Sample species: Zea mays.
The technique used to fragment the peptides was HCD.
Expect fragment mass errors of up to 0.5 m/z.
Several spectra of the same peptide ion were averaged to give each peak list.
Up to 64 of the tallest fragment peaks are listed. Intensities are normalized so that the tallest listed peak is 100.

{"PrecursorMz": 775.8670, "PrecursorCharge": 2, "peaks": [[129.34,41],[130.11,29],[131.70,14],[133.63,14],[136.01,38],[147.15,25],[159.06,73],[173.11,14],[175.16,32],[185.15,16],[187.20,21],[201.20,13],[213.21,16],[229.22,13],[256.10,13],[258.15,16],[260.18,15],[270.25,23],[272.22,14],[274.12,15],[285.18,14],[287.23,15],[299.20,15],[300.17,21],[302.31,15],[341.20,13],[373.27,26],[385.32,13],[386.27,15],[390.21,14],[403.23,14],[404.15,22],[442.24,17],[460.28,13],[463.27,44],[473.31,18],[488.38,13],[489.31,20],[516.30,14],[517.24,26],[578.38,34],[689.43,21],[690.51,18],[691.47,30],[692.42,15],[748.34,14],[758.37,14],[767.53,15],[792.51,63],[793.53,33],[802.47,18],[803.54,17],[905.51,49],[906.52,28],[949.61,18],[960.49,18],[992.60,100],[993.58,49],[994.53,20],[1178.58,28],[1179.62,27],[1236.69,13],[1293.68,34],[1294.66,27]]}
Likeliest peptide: SAVDWSLTLDQC(cam)R [very strong]
Mods: carbamidomethylation on C12
Calculated mass: 1549.7195 Da
Backbone bonds with an ion: 9 of 12
Order taken from the database: S1-V3, Q11-C12
What each peak is: y1 175.16 | y3 463.27 | y4 578.38 | y5 691.47 | y6 792.51 | y7 905.51 | y8 992.60 | y9 1178.58 | y10 1293.68 | b3 258.15 | b4 373.27 | y5 13C 692.42 | y6 13C 793.53 | y7 13C 906.52 | y8 13C 993.58 | y10 13C 1294.66